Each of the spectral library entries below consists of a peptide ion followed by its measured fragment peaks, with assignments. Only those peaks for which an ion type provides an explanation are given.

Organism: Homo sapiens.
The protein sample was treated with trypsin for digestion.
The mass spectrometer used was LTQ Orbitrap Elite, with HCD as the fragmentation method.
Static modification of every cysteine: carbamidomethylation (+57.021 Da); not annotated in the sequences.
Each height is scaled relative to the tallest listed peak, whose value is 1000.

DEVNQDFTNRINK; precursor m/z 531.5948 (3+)
120.080|213 = imm. F
129.102|208 = y1-H2O
130.086|67 = y1-NH3
147.112|120 = y1
214.118|117 = int VN
217.082|1000 = a2
245.076|944 = b2
261.154|126 = y2
358.134|128 = int NQD
446.751|140 = y7^2
504.264|127 = y8^2
559.283|66 = y9-H2O^2
559.785|230 = y9-NH3^2
568.293|114 = y9^2
616.804|170 = y10-NH3^2
625.320|413 = y10^2
644.383|101 = y5
666.336|105 = y11-NH3^2
674.847|187 = y11^2
745.433|309 = y6
892.492|359 = y7
990.494|112 = y8-NH3
1007.521|354 = y8
1118.555|62 = y9-NH3
1135.573|72 = y9
Match confidence: 0.99